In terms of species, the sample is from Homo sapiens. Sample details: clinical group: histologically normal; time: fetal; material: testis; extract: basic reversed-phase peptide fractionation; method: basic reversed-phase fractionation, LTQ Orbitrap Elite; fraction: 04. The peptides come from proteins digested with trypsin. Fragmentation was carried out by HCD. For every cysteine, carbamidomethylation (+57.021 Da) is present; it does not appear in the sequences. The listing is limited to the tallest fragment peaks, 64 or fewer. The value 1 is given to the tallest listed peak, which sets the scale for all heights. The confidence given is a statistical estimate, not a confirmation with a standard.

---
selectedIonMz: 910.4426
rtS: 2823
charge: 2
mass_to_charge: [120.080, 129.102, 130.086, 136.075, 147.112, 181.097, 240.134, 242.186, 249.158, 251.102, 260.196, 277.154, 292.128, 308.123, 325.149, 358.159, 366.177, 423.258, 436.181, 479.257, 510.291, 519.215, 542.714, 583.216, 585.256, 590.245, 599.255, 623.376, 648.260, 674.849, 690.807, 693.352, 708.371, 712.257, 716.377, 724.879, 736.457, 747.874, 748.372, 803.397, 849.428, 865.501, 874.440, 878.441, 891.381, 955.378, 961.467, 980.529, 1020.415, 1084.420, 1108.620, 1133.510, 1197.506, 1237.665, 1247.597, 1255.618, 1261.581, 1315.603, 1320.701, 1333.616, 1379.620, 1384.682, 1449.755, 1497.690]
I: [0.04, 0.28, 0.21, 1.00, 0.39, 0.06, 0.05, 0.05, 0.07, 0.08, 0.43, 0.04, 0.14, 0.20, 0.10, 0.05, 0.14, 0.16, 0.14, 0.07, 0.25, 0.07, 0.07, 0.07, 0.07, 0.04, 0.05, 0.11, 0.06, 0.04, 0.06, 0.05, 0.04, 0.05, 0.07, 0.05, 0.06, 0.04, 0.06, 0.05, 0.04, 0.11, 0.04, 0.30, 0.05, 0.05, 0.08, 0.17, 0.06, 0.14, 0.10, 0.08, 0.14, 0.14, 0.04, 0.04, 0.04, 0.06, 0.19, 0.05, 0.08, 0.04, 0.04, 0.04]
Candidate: SGYQM[Oxidation]EKDELLSYIK (99%)
Mods: oxidation on M5
Elemental formula: C80H126N18O28S
Theoretical neutral mass: 1818.8710 Da
Cleavages seen: 12 of 14
From protein: CCA tRNA nucleotidyltransferase 1, mitochondrial (TRNT1, Q96Q11)
Protein positions: 418-432
Taxon: Homo sapiens
Observed mass: 1818.871 Da
Ion assignments: y(1) at 147.112, y(2) at 260.196, y(3) at 423.258, y(4) at 510.291, y(5) at 623.376, y(6) at 736.457, y(7) at 865.501, y(8) at 980.529, y(9) at 1108.620, y(10) at 1237.665, b(3) at 308.123, b(4) at 436.181, b(5) at 583.216, b(6) at 712.257, b(8) at 955.378, b(9) at 1084.420, b(9)^2 at 542.714, b(10) at 1197.506, b(10)^2 at 599.255, y(1)-H2O at 129.102, y(1)-NH3 at 130.086, y(2)-H2O at 242.186, y(11)-CH4SO at 1320.701, y(12)-H2O^2 at 747.874, y(12)-NH3^2 at 748.372, b(5)-CH4SO at 519.215, b(6)-CH4SO at 648.260, b(8)-CH4SO at 891.381, b(10)-CH4SO at 1133.510, b(10)-H2O^2 at 590.245, b(12)-CH4SO at 1333.616, b(12)-H2O at 1379.620, b(12)-NH3^2 at 690.807, precursor-CH4SO^2 at 878.441, int. YI-CO at 249.158, int. SY at 251.102, int. YI at 277.154, int. YQ at 292.128, int. DEL at 358.159, immonium Y at 136.075